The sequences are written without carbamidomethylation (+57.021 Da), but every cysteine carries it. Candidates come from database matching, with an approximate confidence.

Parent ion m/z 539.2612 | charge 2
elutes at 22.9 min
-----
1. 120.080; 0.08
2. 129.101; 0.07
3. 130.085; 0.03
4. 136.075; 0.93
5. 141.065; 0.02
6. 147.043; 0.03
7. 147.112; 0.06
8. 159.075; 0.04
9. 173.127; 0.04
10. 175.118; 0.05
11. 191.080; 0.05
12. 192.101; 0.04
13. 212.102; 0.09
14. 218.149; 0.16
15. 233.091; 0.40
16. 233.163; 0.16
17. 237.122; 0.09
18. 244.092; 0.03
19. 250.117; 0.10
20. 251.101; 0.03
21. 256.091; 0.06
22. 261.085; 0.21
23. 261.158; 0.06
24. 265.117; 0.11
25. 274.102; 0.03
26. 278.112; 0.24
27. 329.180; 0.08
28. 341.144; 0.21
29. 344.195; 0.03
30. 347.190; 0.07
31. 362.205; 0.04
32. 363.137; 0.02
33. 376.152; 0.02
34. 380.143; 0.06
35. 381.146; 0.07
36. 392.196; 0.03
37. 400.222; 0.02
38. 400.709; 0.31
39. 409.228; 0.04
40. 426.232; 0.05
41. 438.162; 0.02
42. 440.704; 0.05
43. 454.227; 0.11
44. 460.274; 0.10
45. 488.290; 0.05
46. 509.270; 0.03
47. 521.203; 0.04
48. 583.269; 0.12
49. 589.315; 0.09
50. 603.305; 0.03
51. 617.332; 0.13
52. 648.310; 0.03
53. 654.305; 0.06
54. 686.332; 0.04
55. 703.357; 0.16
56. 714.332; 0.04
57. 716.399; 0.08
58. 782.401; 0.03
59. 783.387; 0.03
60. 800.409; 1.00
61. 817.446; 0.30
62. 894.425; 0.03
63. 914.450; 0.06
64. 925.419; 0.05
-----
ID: YNPNEIEAK (0.99)
Molecular formula: C47H72N12O17
Calculated monoisotopic mass: 1076.5138 Da
Error: -5.6 ppm
Intensity explained: 63%
Backbone bonds with an ion: 8 of 8
Protein: Leucine--tRNA ligase (leuS, A5FMG2)
Protein's organism: Flavobacterium johnsoniae
Precursor neutral mass: 1076.508 Da
Interpreted peaks: 129.101 y1-H2O; 130.085 y1-NH3; 136.075 immonium Y; 147.112 y1; 212.102 internal NP; 218.149 y2; 244.092 internal NE; 250.117 a2; 261.085 b2-NH3; 278.112 b2; 329.180 y3-H2O; 341.144 internal PNE; 347.190 y3; 392.196 y7-NH3++; 400.709 y7++; 454.227 internal PNEI; 460.274 y4; 583.269 internal PNEIE; 589.315 y5; 654.305 internal PNEIEA; 686.332 y6-NH3; 703.357 y6; 782.401 y7-H2O; 783.387 y7-NH3; 800.409 y7; 914.450 y8

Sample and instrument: Taxonomy: Flavobacterium johnsoniae UW101. The sample: strain: UW101; material: soluble fraction; extract: SDS-PAGE gel bands, trypsin digest. Digested with trypsin. Spectrometer: Orbitrap Fusion Lumos.